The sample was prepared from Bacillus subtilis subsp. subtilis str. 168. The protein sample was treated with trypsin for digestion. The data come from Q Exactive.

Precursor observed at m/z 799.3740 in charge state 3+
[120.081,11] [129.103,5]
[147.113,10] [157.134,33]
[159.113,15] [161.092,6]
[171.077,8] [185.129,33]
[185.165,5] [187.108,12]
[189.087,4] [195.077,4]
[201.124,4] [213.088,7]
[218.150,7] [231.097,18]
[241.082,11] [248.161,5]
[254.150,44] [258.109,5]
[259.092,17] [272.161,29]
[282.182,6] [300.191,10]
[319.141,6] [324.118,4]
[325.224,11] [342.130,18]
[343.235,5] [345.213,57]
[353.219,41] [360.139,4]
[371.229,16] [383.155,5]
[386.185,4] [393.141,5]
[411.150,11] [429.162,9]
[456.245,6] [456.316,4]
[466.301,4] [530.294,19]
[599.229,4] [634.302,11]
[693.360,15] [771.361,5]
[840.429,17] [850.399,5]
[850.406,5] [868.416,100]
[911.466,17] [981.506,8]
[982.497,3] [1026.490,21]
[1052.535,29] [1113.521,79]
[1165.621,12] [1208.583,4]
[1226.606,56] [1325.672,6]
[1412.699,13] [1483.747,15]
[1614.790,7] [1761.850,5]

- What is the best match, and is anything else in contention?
  EETSSTFMGNFIAIPHGTEEAK
ID confidence: 99%

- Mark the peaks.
  120.081 is imm(F); 129.103 is y1-H2O; 147.113 is y1; 201.124 is y2-NH3; 218.150 is y2; 231.097 is a2; 241.082 is b2-H2O; 259.092 is b2; 282.182 is int. AIP; 319.141 is int. GNF; 342.130 is b3-H2O; 360.139 is b3; 386.185 is y7++; 429.162 is b4-H2O; 634.302 is y6; 771.361 is y7; 850.406 is y8-H2O; 868.416 is y8; 981.506 is y9; 1052.535 is y10; 1165.621 is y11; 1483.747 is y14; 1614.790 is y15; 1761.850 is y16

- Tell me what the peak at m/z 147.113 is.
  The signal at m/z 147.113 corresponds to y1, namely the last residue (K), charge 1+.

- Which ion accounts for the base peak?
  m/z 868.416 is y8: the last 8 residues (PHGTEEAK), charge 1+.